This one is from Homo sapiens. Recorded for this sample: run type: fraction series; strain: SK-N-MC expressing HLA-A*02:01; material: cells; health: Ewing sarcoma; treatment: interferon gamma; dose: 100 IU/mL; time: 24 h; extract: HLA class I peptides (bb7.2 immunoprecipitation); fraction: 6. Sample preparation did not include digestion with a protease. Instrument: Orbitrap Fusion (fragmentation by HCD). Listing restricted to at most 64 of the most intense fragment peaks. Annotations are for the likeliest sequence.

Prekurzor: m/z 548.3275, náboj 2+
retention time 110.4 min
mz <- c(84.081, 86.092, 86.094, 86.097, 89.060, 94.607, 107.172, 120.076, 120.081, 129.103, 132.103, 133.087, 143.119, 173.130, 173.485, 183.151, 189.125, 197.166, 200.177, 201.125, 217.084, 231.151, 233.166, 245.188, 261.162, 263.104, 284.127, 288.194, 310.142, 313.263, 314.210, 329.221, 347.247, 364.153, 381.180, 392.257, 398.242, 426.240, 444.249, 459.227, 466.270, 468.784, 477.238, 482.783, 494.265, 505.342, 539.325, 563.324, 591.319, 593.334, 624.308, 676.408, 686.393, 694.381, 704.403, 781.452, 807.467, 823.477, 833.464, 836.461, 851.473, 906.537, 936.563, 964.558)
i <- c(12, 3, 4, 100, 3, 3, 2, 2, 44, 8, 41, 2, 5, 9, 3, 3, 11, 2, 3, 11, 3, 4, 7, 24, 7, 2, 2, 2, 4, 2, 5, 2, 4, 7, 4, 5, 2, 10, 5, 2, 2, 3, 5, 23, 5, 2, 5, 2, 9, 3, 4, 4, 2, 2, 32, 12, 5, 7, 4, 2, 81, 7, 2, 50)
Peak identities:
132.10,y1
245.19,y2
392.26,y3
505.34,y4
329.22,b3
444.25,b4
591.32,b5
704.40,b6
851.47,b7
426.24,b7 2+
964.56,b8
482.78,b8 2+
686.39,b6-H2O
833.46,b7-H2O
200.18,a2
563.32,a5
676.41,a6
823.48,a7
936.56,a8
539.33,parent-H2O 2+
217.08,int(TD)
233.17,int(FL-CO)
261.16,int(FL)
263.10,int(DF)
364.15,int(TDF)
477.24,int(TDFL)
84.08,immonium K-NH3
86.10,immonium L/I
120.08,immonium F
Suggested sequence: KVTDFLFLL - 0.99
Precursor error: +2.6 ppm
Backbone bonds with an ion: 6 of 8
Protein match: Choline transporter-like protein 2 (SLC44A2, Q8IWA5)
Taxon: Homo sapiens
Stretches of unproven order: K1-T3
Looks chimeric with: SLLPPDALVGL (2+, m/z 547.83): y2 189.13, b2 201.13, y3 288.19, b3 314.21, b7 694.38, y8 781.45, b8 807.47, b9 906.54